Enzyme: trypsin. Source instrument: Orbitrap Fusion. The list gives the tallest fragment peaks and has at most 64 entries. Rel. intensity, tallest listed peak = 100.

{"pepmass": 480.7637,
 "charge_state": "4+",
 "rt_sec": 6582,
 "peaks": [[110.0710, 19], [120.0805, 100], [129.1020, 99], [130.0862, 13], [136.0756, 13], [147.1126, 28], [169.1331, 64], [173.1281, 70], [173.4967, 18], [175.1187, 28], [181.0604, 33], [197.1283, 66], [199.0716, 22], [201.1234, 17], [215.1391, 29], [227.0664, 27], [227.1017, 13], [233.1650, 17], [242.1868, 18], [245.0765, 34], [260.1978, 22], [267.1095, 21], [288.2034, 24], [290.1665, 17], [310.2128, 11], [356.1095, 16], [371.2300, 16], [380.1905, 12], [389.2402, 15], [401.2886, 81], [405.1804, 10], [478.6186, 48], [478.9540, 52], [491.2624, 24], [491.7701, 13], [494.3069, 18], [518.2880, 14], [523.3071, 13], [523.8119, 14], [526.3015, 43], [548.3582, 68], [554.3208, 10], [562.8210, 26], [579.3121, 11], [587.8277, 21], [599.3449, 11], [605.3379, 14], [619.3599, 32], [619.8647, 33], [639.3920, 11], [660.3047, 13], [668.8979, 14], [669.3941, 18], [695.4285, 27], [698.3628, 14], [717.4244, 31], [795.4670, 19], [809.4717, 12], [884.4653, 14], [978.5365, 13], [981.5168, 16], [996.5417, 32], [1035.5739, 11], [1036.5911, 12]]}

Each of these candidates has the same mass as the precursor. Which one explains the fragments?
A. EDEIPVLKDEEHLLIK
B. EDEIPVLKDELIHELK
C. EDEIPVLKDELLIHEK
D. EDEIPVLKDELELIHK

B - EDEIPVLKDELIHELK.

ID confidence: 0.99
Peak annotations:
110.07	Imm-H
129.10	y(1)-H2O
130.09	y(1)-NH3
147.11	y(1)
227.07	b(2)-H2O
245.08	b(2)
260.20	y(2)
310.21	internal IPV
356.11	b(3)-H2O
371.23	y(3)-H2O
389.24	y(3)
478.62	y(12)+++
478.95	y(12)+++ isotope
526.30	y(4)
562.82	y(9)++
619.36	y(10)++
619.86	y(10)++ isotope
639.39	y(5)
668.90	y(11)++
669.39	y(11)++ isotope
717.42	y(12)++
978.54	y(8)-H2O
996.54	y(8)
Probably mixed in: IKYPENFFLLR (3+, m/z 480.61): y(1) 175.12, b(2) 242.19, y(2) 288.20, y(3) 401.29, y(4) 548.36, y(5) 695.43, y(6) 809.47